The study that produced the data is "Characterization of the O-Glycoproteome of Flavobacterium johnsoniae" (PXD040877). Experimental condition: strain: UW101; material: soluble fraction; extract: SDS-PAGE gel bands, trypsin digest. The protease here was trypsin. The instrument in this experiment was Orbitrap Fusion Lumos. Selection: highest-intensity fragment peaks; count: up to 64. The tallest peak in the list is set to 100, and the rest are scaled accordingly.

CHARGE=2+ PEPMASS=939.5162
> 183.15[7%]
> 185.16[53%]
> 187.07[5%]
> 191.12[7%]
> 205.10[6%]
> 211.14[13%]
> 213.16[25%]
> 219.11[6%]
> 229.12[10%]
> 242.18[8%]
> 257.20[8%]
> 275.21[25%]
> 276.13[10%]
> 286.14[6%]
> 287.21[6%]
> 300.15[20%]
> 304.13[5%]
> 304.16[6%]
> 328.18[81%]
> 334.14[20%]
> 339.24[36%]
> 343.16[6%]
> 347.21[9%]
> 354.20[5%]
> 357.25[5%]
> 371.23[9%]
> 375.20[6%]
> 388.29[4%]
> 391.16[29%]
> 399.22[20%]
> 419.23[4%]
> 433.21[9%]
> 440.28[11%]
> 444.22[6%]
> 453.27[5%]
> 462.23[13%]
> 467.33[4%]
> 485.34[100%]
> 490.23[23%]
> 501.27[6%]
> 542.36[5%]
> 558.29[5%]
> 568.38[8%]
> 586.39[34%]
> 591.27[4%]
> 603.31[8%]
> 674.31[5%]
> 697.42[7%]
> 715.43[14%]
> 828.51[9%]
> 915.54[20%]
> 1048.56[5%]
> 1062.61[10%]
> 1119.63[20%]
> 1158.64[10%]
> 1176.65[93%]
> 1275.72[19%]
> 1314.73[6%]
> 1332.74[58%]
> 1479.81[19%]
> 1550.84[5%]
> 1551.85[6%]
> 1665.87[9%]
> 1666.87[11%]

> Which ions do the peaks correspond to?
int. PL-CO (183.15), a2 (185.16), int. DA (187.07), int. AF-CO (191.12), int. FG (205.10), int. PL (211.14), b2 (213.16), int. AF (219.11), int. ID (229.12), int. LK (242.18), y2-H2O (257.20), y2 (275.21), int. AFG (276.13), int. IDA (300.15), int. FGV (304.16), b3 (328.18), int. DAF (334.14), int. PLK (339.24), a4 (371.23), int. AFGV (375.20), y3 (388.29), int. DAFG (391.16), b4 (399.22), int. TPLK (440.28), y4-H2O (467.33), y4 (485.34), y5-H2O (568.38), y5 (586.39), b6 (603.31), y6-H2O (697.42), y6 (715.43), y7 (828.51), y8 (915.54), y9 (1062.61), y10 (1119.63), y11-H2O (1158.64), y11 (1176.65), y12 (1275.72), y13-H2O (1314.73), y13 (1332.74), y14 (1479.81), y15 (1550.84), y15 M+1 (1551.85), y16 (1665.87), y16 M+1 (1666.87)

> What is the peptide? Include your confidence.
VIDAFGVGGFSLETPLKK
P(correct): 0.99
Next best: nothing close